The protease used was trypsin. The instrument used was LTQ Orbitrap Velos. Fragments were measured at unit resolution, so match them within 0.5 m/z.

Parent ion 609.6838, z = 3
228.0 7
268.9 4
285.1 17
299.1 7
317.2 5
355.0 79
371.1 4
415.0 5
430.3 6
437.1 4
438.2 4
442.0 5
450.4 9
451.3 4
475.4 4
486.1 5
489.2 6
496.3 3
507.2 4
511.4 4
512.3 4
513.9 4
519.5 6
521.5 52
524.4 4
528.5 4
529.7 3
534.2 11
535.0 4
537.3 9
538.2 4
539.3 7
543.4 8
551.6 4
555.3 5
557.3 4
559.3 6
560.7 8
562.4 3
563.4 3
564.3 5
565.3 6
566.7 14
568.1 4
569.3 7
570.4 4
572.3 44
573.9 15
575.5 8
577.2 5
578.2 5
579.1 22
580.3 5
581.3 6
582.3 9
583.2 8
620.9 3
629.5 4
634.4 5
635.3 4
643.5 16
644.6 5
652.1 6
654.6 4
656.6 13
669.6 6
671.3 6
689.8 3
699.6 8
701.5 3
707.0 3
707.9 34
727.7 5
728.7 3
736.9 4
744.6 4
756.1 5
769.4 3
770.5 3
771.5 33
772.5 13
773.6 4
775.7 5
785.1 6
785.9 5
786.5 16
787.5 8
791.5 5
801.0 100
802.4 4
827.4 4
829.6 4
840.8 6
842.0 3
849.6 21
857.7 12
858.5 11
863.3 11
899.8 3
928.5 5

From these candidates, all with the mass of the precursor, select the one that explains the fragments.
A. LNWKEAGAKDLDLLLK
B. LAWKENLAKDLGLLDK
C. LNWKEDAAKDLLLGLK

Answer: C
b and y ions matched in the spectrum: 14 for A, 7 for B and 22 for C.

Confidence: almost certain
Peak annotations: 450.4 y8++, 521.5 y10++, 534.2 y14+++, 543.4 y5, 572.3 y15+++, 579.1 y11++, 656.6 y6, 707.9 y13++, 771.5 y7, 772.5 y7 13C, 786.5 b6, 787.5 b6 13C, 801.0 y14++, 857.7 y15++ or b7, 928.5 b8